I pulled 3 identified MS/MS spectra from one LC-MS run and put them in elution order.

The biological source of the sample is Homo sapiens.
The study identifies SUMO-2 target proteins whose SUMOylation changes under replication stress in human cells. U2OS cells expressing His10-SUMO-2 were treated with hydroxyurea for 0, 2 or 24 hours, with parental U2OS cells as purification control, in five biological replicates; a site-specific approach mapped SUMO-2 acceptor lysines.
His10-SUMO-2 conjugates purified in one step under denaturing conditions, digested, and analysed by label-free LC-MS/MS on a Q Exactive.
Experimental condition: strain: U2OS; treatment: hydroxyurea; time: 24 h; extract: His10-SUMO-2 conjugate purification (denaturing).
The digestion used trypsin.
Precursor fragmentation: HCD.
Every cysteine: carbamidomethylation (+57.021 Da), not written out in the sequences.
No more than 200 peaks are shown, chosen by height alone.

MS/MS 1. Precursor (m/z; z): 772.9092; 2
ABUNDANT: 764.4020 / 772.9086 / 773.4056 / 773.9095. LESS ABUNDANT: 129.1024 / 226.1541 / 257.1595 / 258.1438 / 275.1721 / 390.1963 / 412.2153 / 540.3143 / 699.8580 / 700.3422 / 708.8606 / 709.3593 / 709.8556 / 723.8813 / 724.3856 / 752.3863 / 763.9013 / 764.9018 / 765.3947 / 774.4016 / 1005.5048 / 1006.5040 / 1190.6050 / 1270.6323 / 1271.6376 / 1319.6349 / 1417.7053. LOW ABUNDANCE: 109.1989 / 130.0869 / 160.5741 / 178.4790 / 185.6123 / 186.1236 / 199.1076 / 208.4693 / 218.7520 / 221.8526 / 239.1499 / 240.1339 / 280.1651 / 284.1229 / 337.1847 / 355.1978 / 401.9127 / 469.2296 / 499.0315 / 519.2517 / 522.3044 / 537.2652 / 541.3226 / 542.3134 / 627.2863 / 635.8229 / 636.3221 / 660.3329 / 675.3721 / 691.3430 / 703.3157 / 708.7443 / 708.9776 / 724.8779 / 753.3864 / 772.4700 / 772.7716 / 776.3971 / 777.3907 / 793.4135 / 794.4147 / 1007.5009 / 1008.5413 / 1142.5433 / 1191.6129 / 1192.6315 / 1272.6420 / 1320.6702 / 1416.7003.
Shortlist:
#1 KPEGKPDQKFDQK	0.99
Calculated monoisotopic mass: 1543.7995 Da | Matched intensity: 83% | Bonds covered: 10 of 12
Peak annotations: 129.1024 y1-18, 130.0869 y1-17, 186.1236 int(GK), 226.1541 b2, 257.1595 y2-18, 258.1438 y2-17, 275.1721 y2, 284.1229 int(PEG), 337.1847 b3-18, 355.1978 b3, 390.1963 y3, 412.2153 b4, 519.2517 y4-18, 522.3044 b5-18, 537.2652 y4, 540.3143 b5, 541.3226 b5 13C, 635.8229 b11^2+, 636.3221 b11^2+ 13C, 660.3329 y11^2+, 691.3430 b12-17^2+, 699.8580 b12^2+, 700.3422 y12-17^2+, 708.8606 y12^2+, 709.3593 y12^2+ 13C, 709.8556 y12^2+ 13C2, 752.3863 b7, 753.3864 b7 13C, 763.9013 prec-18^2+, 764.4020 prec-17^2+, 764.9018 prec-17^2+ 13C, 772.9086 prec^2+, 773.4056 prec^2+ 13C, 773.9095 prec^2+ 13C2, 776.3971 y6-17, 793.4135 y6, 794.4147 y6 13C, 1005.5048 y8, 1006.5040 y8 13C, 1007.5009 y8 13C2, 1008.5413 b9, 1190.6050 y10, 1191.6129 y10 13C, 1270.6323 b11, 1271.6376 b11 13C, 1272.6420 b11 13C2, 1319.6349 y11, 1416.7003 y12

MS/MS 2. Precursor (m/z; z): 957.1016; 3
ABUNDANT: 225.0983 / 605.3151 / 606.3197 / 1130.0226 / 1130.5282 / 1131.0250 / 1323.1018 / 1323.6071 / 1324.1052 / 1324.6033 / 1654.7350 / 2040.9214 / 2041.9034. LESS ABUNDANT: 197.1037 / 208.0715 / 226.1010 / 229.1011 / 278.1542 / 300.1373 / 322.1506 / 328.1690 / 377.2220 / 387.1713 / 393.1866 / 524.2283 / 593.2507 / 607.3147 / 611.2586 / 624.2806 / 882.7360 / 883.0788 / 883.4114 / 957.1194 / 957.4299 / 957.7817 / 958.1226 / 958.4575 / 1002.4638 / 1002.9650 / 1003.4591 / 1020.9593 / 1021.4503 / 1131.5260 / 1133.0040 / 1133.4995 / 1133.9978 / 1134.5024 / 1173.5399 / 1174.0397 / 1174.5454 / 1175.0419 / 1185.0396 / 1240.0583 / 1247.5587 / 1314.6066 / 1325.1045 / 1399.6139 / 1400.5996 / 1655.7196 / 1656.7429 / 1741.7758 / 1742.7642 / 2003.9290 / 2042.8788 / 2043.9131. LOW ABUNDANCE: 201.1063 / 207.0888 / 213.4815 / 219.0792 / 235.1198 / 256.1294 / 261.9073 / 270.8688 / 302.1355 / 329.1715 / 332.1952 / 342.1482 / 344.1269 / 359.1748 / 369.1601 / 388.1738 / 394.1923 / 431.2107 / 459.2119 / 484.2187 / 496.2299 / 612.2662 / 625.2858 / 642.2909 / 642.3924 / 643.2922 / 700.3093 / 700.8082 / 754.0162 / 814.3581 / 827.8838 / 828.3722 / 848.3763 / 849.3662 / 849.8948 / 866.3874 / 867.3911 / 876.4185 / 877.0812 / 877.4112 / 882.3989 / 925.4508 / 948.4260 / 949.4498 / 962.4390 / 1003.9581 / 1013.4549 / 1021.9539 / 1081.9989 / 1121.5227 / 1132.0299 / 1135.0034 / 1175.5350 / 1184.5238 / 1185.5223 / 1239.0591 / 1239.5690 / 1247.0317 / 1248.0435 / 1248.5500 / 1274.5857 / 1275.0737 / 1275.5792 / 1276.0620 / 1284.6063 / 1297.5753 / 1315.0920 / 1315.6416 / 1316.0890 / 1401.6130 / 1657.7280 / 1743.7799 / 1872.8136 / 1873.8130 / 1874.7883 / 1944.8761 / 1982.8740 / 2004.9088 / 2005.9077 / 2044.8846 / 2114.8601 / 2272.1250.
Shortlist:
#1 SHPAMSPGTPGPTMGRSQGSPMDPMVMK	0.90
Calculated monoisotopic mass: 2868.2849 Da | Matched intensity: 62% | Bonds covered: 10 of 27
Peak annotations: 197.1037 a2, 201.1063 int(PM-28), 207.0888 b2-18, 219.0792 int(MS), 225.0983 b2, 226.1010 b2 13C, 229.1011 int(PM), 235.1198 int(HP), 256.1294 int(PGT), 278.1542 y2, 300.1373 int(PAM), 322.1506 b3, 328.1690 int(PMV), 329.1715 int(PMV) 13C, 344.1269 int(PMD), 377.2220 y3, 387.1713 int(PAMS), 388.1738 int(PAMS) 13C, 393.1866 b4, 394.1923 b4 13C, 459.2119 int(PMVM), 484.2187 int(PAMSP), 496.2299 a5, 524.2283 b5, 593.2507 b6-18, 605.3151 y5, 606.3197 y5 13C, 611.2586 b6, 612.2662 b6 13C, 848.3763 b9-18, 866.3874 b9, 867.3911 b9 13C, 948.4260 y8, 1002.4638 y19^2+, 1002.9650 y19^2+ 13C, 1003.4591 y19^2+ 13C2, 1003.9581 y19^2+ 13C3, 1121.5227 y22-17^2+, 1130.0226 y22^2+, 1130.5282 y22^2+ 13C, 1131.0250 y22^2+ 13C2, 1131.5260 y22^2+ 13C3, 1133.0040 b23^2+, 1133.4995 b23^2+ 13C, 1133.9978 b23^2+ 13C2, 1134.5024 b23^2+ 13C3, 1173.5399 y23^2+, 1174.0397 y23^2+ 13C, 1174.5454 y23^2+ 13C2, 1175.0419 y23^2+ 13C3, 1239.0591 y24^2+, 1239.5690 y24^2+ 13C, 1247.0317 b25^2+, 1274.5857 y25^2+, 1314.6066 y26-17^2+, 1323.1018 y26^2+, 1323.6071 y26^2+ 13C, 1324.1052 y26^2+ 13C2, 1324.6033 y26^2+ 13C3, 2003.9290 y19

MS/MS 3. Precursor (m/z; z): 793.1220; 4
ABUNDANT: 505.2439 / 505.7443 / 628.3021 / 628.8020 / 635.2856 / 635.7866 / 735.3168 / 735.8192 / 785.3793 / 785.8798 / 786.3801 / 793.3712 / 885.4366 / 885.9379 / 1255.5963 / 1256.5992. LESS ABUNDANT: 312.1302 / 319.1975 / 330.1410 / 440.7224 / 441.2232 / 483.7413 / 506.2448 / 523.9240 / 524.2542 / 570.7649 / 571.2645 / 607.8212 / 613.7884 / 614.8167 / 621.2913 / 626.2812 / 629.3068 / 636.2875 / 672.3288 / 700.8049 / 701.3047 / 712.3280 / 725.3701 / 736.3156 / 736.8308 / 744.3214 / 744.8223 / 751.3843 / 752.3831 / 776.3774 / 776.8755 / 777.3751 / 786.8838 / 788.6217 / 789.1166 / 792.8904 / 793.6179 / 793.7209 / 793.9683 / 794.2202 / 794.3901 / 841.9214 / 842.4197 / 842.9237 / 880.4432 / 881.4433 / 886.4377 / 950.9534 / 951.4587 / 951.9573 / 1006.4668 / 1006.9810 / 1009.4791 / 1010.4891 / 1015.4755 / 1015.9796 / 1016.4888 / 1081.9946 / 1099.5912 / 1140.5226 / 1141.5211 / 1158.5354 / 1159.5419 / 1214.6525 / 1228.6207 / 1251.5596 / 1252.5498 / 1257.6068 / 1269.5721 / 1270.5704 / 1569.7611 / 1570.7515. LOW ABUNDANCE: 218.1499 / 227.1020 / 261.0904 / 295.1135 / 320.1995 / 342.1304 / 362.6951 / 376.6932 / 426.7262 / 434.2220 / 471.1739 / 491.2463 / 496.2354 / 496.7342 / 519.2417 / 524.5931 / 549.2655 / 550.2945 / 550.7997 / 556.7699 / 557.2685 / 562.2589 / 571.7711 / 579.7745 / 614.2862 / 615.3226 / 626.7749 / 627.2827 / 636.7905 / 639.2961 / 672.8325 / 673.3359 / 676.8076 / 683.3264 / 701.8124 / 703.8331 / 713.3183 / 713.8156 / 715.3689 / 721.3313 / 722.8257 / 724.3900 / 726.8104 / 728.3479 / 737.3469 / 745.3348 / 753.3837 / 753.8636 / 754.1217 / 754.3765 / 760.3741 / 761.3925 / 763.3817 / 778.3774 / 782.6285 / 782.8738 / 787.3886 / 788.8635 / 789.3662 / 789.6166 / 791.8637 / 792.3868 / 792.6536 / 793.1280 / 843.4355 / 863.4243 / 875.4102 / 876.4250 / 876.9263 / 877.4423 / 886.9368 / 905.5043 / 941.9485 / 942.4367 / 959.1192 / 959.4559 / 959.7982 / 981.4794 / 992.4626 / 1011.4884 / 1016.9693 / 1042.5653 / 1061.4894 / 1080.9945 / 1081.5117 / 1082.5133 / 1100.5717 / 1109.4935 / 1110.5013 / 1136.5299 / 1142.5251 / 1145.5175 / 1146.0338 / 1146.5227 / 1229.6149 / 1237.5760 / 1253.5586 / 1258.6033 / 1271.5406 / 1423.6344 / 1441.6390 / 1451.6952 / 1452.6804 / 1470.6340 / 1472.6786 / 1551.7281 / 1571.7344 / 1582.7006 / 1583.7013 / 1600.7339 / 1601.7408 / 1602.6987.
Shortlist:
#1 [+43.0058]-GGHSRTLQEMEMSLPEDEGHTRTLDTAK	0.99
Calculated monoisotopic mass: 3168.4564 Da | Matched intensity: 68% | Bonds covered: 19 of 27
Peak annotations: 218.1499 y2, 227.1020 int(PE), 261.0904 int(EM), 295.1135 b3, 319.1975 y3, 320.1995 y3 13C, 342.1304 int(PED), 376.6932 b7^2+, 434.2220 y4, 440.7224 b8^2+, 441.2232 b8^2+ 13C, 471.1739 int(PEDE), 496.2354 b9-18^2+, 496.7342 b9-18^2+ 13C, 505.2439 b9^2+, 505.7443 b9^2+ 13C, 506.2448 b9^2+ 13C2, 523.9240 y14^3+, 524.2542 y14^3+ 13C, 524.5931 y14^3+ 13C2, 550.2945 y10^2+, 550.7997 y10^2+ 13C, 570.7649 b10^2+, 571.2645 b10^2+ 13C, 571.7711 b10^2+ 13C2, 614.8167 y11^2+, 615.3226 y11^2+ 13C, 621.2913 b6-18, 626.2812 b11-18^2+, 626.7749 b11-17^2+, 635.2856 b11^2+, 635.7866 b11^2+ 13C, 636.2875 b11^2+ 13C2, 636.7905 b11^2+ 13C3, 639.2961 b6, 672.3288 y12^2+, 672.8325 y12^2+ 13C, 673.3359 y12^2+ 13C2, 700.8049 b12^2+, 701.3047 b12^2+ 13C, 701.8124 b12^2+ 13C2, 728.3479 y13-17^2+, 735.3168 b13-18^2+, 735.8192 b13-18^2+ 13C, 736.3156 b13-18^2+ 13C2, 744.3214 b13^2+, 744.8223 b13^2+ 13C, 752.3831 b7, 753.3837 b7 13C, 753.8636 y26^4+, 776.3774 y14-18^2+, 776.8755 y14-18^2+ 13C, 777.3751 y14-18^2+ 13C2, 785.3793 y14^2+, 785.8798 y14^2+ 13C, 786.3801 y14^2+ 13C2, 786.8838 y14^2+ 13C3, 788.6217 prec-18^4+, 788.8635 prec-17^4+, 789.1166 prec-17^4+ 13C, 789.3662 prec-17^4+ 13C2, 789.6166 prec-17^4+ 13C3, 841.9214 y15^2+, 842.4197 y15^2+ 13C, 842.9237 y15^2+ 13C2, 876.4250 y16-18^2+, 876.9263 y16-18^2+ 13C, 880.4432 b8, 881.4433 b8 13C, 885.4366 y16^2+, 885.9379 y16^2+ 13C, 886.4377 y16^2+ 13C2, 886.9368 y16^2+ 13C3, 905.5043 y8, 941.9485 y17-18^2+, 942.4367 y17-17^2+, 950.9534 y17^2+, 951.4587 y17^2+ 13C, 951.9573 y17^2+ 13C2, 959.1192 y25^3+, 959.4559 y25^3+ 13C, 959.7982 y25^3+ 13C2, 981.4794 a9, 992.4626 b9-17, 1006.4668 y18-18^2+, 1009.4791 b9, 1010.4891 b9 13C, 1011.4884 b9 13C2, 1015.4755 y18^2+, 1015.9796 y18^2+ 13C, 1016.4888 y18^2+ 13C2, 1042.5653 y9, 1080.9945 y19^2+, 1099.5912 y10, 1140.5226 b10, 1141.5211 b10 13C, 1142.5251 b10 13C2, 1145.5175 y20^2+, 1228.6207 y11, 1229.6149 y11 13C, 1251.5596 b11-18, 1269.5721 b11, 1270.5704 b11 13C, 1551.7281 y14-18, 1569.7611 y14, 1570.7515 y14 13C, 1582.7006 b14-18, 1583.7013 b14-18 13C, 1600.7339 b14, 1601.7408 b14 13C